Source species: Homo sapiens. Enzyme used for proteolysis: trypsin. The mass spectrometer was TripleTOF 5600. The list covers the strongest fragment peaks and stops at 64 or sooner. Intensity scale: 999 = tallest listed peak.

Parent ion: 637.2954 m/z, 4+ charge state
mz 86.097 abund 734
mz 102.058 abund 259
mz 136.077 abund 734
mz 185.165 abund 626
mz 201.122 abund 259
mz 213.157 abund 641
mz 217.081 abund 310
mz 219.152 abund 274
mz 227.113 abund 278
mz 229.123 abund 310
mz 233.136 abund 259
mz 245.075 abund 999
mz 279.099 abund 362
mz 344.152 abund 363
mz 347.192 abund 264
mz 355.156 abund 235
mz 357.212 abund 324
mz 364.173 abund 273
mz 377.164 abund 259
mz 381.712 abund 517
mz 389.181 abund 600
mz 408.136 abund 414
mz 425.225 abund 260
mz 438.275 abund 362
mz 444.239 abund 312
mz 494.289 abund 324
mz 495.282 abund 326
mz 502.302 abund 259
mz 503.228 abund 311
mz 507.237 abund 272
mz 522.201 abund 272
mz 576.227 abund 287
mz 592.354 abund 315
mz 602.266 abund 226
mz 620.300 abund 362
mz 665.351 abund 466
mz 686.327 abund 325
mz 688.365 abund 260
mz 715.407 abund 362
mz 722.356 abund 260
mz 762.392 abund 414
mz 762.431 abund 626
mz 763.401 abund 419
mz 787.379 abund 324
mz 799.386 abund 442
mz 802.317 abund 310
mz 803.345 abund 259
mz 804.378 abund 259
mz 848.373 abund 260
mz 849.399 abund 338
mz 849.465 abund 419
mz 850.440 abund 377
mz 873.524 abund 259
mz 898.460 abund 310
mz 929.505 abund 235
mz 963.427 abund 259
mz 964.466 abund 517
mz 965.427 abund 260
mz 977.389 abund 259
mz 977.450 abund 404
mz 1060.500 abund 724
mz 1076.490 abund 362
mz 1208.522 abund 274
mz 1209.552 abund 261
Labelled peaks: 86.097: imm L/I, 136.077: imm Y, 185.165: a_2+, 213.157: b_2+, 357.212: y_3-NH3+, 381.712: y_6++, 389.181: int PYQ, 408.136: int EYD, 425.225: y_7++, 502.302: y_4+, 620.300: b_5+, 665.351: y_5+, 849.399: prec+++, 964.466: y_8+, 977.450: b_8+, 1076.490: y_9-NH3+, 1208.522: y_10+
Top candidate: LVEYDIDEVVYDEDSPYQNIK
Confidence in the match: good
Theoretical neutral mass: 2545.1748 Da
Neutral mass: 2545.152 Da
Order not fixed by the main ion series: L1-V2, E3-D5, I6-E8, V9-Y11, D12-E13, Q18-K21